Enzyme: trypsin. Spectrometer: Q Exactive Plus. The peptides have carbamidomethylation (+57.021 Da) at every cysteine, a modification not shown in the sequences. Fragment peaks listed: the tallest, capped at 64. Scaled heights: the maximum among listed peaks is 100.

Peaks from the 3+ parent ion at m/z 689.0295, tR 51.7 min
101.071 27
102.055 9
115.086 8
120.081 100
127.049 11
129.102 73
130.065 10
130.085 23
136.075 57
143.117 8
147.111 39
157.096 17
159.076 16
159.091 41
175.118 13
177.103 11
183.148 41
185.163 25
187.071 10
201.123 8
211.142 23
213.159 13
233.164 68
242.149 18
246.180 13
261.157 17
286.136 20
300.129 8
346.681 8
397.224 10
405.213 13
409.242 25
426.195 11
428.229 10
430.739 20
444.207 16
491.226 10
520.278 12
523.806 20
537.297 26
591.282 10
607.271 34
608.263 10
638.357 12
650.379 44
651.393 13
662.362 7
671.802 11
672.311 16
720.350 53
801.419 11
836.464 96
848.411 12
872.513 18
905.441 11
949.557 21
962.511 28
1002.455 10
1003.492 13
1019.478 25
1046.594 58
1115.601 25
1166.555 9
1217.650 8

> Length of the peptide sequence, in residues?
17 amino acid residues.

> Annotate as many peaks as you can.
147.11 y1 +K | 246.18 y2 +V | 409.24 y3 +Y | 537.30 y4 +Q | 650.38 y5 +L | 836.46 y6 +W | 949.56 y7 +L | 1046.59 y8 +P | 523.81 y8++ | 1217.65 y10 +GN | 187.07 b2 +DA | 444.21 b4 +KE | 607.27 b5 +Y | 720.35 b6 +L | 848.41 b7 +Q | 905.44 b8 +G | 1019.48 b9 +N | 129.10 y1-H2O | 130.09 y1-NH3 | 520.28 y4-NH3 | 426.20 b4-H2O | 1002.46 b9-NH3 | 159.08 a2 | 183.15 PL-CO internal | 211.14 PL internal | 242.15 LQ internal | 300.13 QGN internal | 397.22 PLW internal | 405.21 YLQ internal | 428.23 WLQ internal | 101.07 Imm-Q | 102.06 Imm-E | 136.08 Imm-Y | 159.09 Imm-W

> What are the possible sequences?
DAKEYLQGNPLWLQYVK
Chance of being right: 0.99
Could also be: n/a

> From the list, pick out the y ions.
y1, y2, y3, y4, y5, y6, y7, y8 and y10.

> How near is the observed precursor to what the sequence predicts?
Theoretical m/z 689.0300; mass error -0.7 ppm.

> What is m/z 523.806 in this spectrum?
That peak, m/z 523.806, is y8++: the last 8 residues (PLWLQYVK), charge 2+.

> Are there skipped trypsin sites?
Missed cleavages: 1; C-terminal to K3.